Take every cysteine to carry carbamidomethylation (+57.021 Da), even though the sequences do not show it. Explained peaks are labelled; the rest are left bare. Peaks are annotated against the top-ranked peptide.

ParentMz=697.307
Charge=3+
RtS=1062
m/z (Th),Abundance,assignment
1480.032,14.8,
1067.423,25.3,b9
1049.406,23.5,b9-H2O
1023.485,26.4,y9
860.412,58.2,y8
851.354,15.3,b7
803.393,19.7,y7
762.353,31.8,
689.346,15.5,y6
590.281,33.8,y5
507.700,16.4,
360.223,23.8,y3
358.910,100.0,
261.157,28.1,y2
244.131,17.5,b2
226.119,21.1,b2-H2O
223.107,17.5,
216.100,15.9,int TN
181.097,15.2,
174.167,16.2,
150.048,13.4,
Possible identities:
1. KDYNDTNESYGNVDDVNK | very strong, 99%
Share of listed intensity explained: 59%
Measured neutral mass: 2088.899 Da
Residues whose order the peaks leave open: K1-D2, Y3-N7, E8-S9, N17-K18

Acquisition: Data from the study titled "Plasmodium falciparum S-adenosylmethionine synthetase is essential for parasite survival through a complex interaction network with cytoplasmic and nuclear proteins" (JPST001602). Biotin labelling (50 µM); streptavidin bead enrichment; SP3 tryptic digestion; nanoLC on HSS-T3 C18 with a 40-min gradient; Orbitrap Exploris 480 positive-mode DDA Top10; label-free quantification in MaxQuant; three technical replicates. Recorded for this sample: organism: Plasmodium falciparum; strain: NF54; extract: streptavidin pull-down of biotinylated proteins; method: nanoLC-MS/MS Orbitrap Exploris 480 DDA positive mode. The protease used was trypsin. Fragmented by HCD.